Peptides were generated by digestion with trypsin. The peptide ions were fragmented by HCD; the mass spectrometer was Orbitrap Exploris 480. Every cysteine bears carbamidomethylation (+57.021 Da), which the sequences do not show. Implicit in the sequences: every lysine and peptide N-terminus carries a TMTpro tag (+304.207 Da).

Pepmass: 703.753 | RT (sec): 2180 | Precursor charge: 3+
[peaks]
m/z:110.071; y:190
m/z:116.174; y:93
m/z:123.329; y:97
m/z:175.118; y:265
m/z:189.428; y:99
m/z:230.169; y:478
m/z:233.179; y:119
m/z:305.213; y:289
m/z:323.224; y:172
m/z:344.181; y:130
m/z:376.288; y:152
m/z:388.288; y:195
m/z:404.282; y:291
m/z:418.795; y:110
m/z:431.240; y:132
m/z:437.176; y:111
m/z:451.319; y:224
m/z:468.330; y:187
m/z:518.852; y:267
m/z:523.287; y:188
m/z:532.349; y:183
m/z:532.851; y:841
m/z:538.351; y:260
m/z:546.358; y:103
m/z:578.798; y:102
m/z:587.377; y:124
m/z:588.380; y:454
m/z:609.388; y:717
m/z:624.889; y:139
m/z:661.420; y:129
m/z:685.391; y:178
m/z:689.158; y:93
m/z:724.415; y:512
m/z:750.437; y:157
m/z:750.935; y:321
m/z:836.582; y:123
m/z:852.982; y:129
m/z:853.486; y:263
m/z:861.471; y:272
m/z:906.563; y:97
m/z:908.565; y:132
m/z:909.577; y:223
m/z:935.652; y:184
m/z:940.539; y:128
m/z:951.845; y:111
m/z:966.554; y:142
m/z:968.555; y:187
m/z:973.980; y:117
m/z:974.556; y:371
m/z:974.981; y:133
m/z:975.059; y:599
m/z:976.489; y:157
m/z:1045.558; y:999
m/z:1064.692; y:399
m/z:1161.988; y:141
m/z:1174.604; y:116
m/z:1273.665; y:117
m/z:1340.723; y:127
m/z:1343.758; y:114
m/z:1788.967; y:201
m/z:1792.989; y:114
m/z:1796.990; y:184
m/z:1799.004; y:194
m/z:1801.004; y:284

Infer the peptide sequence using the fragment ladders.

Precursor at m/z 703.753 and 3+, hence neutral mass 2108.237 Da.

y ions, from the C-terminus, starting at water plus a proton (19.018):
y1 451.319: +432.301 = K(+304.21)
y2 538.351: +87.032 = S
y3 609.388: +71.037 = A
y4 724.415: +115.027 = D
y5 861.471: +137.056 = H
y7 1045.558: +184.087 = maybe P + S; order not shown
y8 1174.604: +129.046 = E
y9 1273.665: +99.061 = V
From the end of the y ladder to the whole peptide (MH+): 835.58 = maybe K(+304.21) + V, after taking off the terminal +304.21; order not shown

b series from the N-terminal end, starting value H+ (1.007):
b1 404.282: +403.275 = V with the terminal +304.21
b2 836.582: +432.300 = K(+304.21)
b3 935.652: +99.070 = V
b4 1064.692: +129.040 = E

That gives VKVE(184.087 Da)HDASK; these steps do not settle the rest.

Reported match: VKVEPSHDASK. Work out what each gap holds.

- PS: calculated 184.085, observed 184.087
The peptide's calculated mass is 2108.241 Da.

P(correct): 99%
Fragment annotation: {"110.071": "imm H", "305.213": "tag ion", "376.288": "a_1", "404.282": "b_1", "418.795": "b_2²⁺", "431.240": "y_5²⁺", "437.176": "int(PSHD)", "451.319": "y_1", "468.330": "b_3²⁺", "523.287": "y_7²⁺", "532.851": "b_4²⁺", "538.351": "y_2", "578.798": "y_8-H2O²⁺", "609.388": "y_3", "624.889": "b_6²⁺", "661.420": "int(KVE)", "724.415": "y_4", "750.935": "b_8²⁺", "836.582": "b_2", "853.486": "y_10²⁺", "861.471": "y_5", "935.652": "b_3", "1045.558": "y_7", "1064.692": "b_4", "1174.604": "y_8", "1273.665": "y_9"}